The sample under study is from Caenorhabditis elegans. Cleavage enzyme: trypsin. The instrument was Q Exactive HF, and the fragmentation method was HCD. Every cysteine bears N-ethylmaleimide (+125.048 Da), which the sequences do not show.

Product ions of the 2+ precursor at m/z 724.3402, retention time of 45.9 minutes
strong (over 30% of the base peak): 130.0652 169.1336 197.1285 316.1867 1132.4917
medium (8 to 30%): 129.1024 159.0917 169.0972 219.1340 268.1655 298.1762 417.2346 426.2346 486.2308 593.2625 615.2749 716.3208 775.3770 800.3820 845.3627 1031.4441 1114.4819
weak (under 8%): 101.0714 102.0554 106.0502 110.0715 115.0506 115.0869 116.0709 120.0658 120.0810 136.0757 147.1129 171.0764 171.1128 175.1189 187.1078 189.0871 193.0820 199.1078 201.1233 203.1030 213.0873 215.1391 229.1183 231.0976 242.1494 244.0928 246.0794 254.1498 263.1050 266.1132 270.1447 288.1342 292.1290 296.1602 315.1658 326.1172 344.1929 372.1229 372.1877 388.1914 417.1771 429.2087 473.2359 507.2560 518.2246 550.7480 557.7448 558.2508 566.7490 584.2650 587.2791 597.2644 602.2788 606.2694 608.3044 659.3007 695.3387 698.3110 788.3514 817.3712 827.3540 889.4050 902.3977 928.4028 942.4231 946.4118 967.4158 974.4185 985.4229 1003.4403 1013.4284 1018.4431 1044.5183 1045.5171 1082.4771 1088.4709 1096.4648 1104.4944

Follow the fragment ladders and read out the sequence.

The precursor appears at m/z 724.3402 with charge 2+; its neutral mass is 1446.666 Da.

y series from the C-terminal end, starting value H2O + H+ (19.018):
y1 120.0658: +101.0480 = T
y2 219.1340: +99.0682 = V
y3 316.1867: +97.0527 = P
y4 417.2346: +101.0479 = T
Whole peptide (MH+) minus the last y ion: 1030.44 = unidentified residues

Reading the b ions from the N-terminus, with a proton (1.007) as the start:
b(n) 115.0506: +114.0433 = perhaps N, or G + G
b(n) 244.0928: +129.0422 = E
b(n) 486.2308: +242.1380 = a mass that would fit E + L/I, or K + N
b(n) 615.2749: +129.0441 = E
b(n) 716.3208: +101.0459 = T
b(n) 845.3627: +129.0419 = E
b(n) 1031.4441: +186.0814 = W
b(n) 1132.4917: +101.0476 = T
Gap between the last b ion and the whole peptide (MH+, less water): 297.17 = unidentified residues

Reading, N- to C-terminus: <114.0433>E<242.1380>ETEWTPVT (unresolved stretches are given as masses).

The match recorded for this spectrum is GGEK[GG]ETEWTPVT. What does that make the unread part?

GG accounts for the 114.0433 gap (calc. 114.043).
K[GG] accounts for the 242.1380 gap (calc. 242.138).
Total: 1446.663 Da calculated, 1446.666 Da from the precursor.

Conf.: 0.99
Identified fragments:
120.07  y1
219.13  y2
316.19  y3
417.23  y4
115.05  b2
244.09  b3
486.23  b4
615.27  b5
716.32  b6
845.36  b7
1031.44  b8
1132.49  b9
566.75  b9++
102.06  y1-H2O
201.12  y2-H2O
298.18  y3-H2O
597.26  b5-H2O
698.31  b6-H2O
827.35  b7-H2O
1013.43  b8-H2O
1114.48  b9-H2O
557.74  b9-H2O++
606.27  b10-H2O++
587.28  a5
817.37  a7
1104.49  a9
169.13  internal PV-CO
171.11  internal TP-CO
197.13  internal PV
199.11  internal TP
203.10  internal ET-CO
213.09  internal ET-H2O
231.10  internal ET
288.13  internal WT
344.19  internal EK[GG]-CO
372.19  internal EK[GG]
417.18  internal TEW
429.21  internal GEK[GG]
473.24  internal K[GG]ET
518.22  internal TEWT
558.25  internal GEK[GG]E
602.28  internal EK[GG]ET
159.09  imm(W)